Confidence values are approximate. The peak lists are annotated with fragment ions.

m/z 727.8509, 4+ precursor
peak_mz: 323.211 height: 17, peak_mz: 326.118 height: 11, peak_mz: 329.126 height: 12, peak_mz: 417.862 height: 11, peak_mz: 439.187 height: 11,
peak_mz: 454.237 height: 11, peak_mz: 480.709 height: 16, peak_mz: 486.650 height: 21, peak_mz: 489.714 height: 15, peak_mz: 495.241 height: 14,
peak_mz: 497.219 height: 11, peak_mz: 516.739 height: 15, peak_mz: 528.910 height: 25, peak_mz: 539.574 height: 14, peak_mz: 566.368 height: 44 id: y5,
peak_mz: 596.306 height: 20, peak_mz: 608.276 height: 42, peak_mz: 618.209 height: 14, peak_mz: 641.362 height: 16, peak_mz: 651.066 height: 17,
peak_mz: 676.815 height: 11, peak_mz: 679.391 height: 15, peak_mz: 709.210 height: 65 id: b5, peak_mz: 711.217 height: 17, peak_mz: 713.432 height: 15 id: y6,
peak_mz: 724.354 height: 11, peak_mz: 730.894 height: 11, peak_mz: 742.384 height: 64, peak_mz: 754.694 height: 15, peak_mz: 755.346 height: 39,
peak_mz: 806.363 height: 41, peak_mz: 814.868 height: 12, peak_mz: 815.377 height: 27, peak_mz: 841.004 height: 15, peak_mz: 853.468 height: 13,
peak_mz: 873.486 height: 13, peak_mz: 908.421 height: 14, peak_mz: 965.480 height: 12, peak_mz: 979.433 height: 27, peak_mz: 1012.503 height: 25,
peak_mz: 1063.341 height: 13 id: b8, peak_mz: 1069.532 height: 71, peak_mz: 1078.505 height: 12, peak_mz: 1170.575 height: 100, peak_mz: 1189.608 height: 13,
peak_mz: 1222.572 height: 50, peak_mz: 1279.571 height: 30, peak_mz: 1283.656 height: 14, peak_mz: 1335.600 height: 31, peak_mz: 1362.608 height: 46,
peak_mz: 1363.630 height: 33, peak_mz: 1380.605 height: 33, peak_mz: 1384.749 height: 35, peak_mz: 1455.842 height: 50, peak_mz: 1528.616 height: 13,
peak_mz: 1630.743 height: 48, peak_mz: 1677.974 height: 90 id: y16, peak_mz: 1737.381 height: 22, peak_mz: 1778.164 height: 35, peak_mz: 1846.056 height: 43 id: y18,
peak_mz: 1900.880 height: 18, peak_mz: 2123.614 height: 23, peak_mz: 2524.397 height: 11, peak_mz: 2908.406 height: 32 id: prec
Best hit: C[Carbamidomethyl]C[Carbamidomethyl]VEC[Carbamidomethyl]PPC[Carbamidomethyl]PAPPVAGPSVFLFPPKPK
Probability correct: 0.60
Other candidates: none of these (0.40)
Measured neutral mass: 2907.374 Da

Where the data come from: Taxonomy: Homo sapiens. Protein digestion was performed with trypsin. The data come from maXis.